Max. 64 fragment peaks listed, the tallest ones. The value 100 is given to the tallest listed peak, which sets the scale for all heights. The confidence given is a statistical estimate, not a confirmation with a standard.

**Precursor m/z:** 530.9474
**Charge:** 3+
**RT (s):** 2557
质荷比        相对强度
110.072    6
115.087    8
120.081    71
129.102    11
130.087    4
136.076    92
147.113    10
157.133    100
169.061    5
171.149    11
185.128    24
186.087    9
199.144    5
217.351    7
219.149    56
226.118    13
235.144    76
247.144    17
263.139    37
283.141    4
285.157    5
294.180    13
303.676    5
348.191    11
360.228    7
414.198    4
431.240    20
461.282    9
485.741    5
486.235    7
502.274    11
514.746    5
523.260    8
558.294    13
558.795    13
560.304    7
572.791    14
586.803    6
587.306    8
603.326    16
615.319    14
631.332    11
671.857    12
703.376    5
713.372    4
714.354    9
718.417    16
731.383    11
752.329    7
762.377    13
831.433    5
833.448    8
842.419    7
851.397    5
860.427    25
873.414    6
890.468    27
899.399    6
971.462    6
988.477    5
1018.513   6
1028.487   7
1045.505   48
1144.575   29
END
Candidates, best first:
1. AIYVVGQEQTAHFK	99%
PTMs: none
Theoretical neutral mass: 1589.8202 Da
Error: +0.1 ppm
Matched intensity: 70%
Bond coverage: 12 of 13
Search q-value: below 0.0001
Protein: Arginine--tRNA ligase (argS, Q8DRW2)
Measured neutral mass: 1589.820 Da
Fragment annotation:
- 110.072: imm H
- 120.081: imm F
- 129.102: y1-H2O
- 130.087: y1-NH3
- 136.076: imm Y
- 147.113: y1
- 157.133: a2
- 171.149: VV-CO internal
- 185.128: b2
- 186.087: GQ internal
- 199.144: VV internal
- 235.144: YV-CO internal
- 263.139: YV internal
- 285.157: VGQ internal
- 294.180: y2
- 348.191: b3
- 414.198: VGQE internal
- 431.240: y3
- 485.741: y8-H2O 2+
- 486.235: y8-NH3 2+
- 502.274: y4
- 514.746: y9-NH3 2+
- 523.260: y9 2+
- 572.791: y10 2+
- 603.326: y5
- 713.372: y6-H2O
- 714.354: y6-NH3
- 731.383: y6
- 842.419: y7-H2O
- 860.427: y7
- 971.462: y8-NH3
- 988.477: y8
- 1028.487: y9-NH3
- 1045.505: y9
- 1144.575: y10

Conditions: Source species: Streptococcus mutans serotype C. Experimental condition: material: cytoplasmic membrane; medium: Terleckyj defined medium; genotype: wild type. Protein cleavage by trypsin. Data were collected on Q Exactive HF.